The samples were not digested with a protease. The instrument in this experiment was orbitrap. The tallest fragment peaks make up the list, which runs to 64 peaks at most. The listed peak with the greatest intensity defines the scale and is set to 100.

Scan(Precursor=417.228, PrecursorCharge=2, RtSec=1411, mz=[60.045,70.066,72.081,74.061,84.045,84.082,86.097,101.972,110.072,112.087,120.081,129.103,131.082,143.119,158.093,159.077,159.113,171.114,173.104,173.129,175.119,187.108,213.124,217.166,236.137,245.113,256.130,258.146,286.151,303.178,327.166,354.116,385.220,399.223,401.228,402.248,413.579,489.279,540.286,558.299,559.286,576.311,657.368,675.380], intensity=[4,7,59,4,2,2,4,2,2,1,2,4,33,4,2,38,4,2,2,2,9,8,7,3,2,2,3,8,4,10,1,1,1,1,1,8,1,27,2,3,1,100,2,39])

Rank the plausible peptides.
SAVSSVGAR, probability 99%

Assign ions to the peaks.
175.119 -> y1; 303.178 -> y3; 402.248 -> y4; 489.279 -> y5; 576.311 -> y6; 675.380 -> y7; 159.077 -> b2; 258.146 -> b3; 158.093 -> y1-17; 286.151 -> y3-17; 385.220 -> y4-17; 236.137 -> y5-18(2+); 558.299 -> y6-18; 559.286 -> y6-17; 657.368 -> y7-18; 327.166 -> b4-18; 60.045 -> a1; 131.082 -> a2; 143.119 -> internal AV-28; 159.113 -> internal VS-28; 171.114 -> internal AV; 187.108 -> internal VS; 72.081 -> Imm-V; 112.087 -> Imm-R-17

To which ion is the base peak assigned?
The peak at m/z 576.311 is y6: the last 6 residues (SSVGAR), charge 1+.